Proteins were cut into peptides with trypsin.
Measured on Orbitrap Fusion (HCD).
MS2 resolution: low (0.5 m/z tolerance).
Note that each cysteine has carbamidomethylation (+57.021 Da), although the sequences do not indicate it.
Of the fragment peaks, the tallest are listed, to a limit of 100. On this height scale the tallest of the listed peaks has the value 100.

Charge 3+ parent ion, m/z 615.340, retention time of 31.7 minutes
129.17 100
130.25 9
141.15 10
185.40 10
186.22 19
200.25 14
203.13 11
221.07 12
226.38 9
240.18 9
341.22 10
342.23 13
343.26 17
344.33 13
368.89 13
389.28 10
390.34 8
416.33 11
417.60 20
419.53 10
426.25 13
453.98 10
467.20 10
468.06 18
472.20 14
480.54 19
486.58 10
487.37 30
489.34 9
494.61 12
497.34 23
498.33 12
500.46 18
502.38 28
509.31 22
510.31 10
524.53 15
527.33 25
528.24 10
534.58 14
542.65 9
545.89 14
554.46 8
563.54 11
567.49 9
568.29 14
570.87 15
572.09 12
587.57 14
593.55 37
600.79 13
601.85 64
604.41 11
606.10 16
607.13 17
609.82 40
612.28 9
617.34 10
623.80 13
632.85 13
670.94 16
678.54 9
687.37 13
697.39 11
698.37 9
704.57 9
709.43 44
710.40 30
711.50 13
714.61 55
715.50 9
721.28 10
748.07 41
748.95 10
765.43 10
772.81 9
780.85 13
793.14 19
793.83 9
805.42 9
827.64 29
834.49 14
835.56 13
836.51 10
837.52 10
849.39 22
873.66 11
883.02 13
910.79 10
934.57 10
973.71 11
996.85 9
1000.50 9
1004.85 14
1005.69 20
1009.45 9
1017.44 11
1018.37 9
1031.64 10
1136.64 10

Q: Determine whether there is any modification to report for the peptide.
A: No modification to report.

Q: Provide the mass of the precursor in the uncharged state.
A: Applying (m/z − 1.00728) × 3 yields 1842.998 Da.

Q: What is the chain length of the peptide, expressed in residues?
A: It contains 17 residues.

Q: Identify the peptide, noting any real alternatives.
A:
* KNGAGVCQSDILVINKK | 99%

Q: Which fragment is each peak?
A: 129.17 y(1)-H2O, 389.28 y(3), 502.38 y(4), 509.31 b(10)++ or b(6)-H2O, 527.33 b(6), 528.24 b(6) M+1, 687.37 b(7), 714.61 y(6), 715.50 y(6) M+1, 827.64 y(7), 1017.44 b(10), 1018.37 b(10) M+1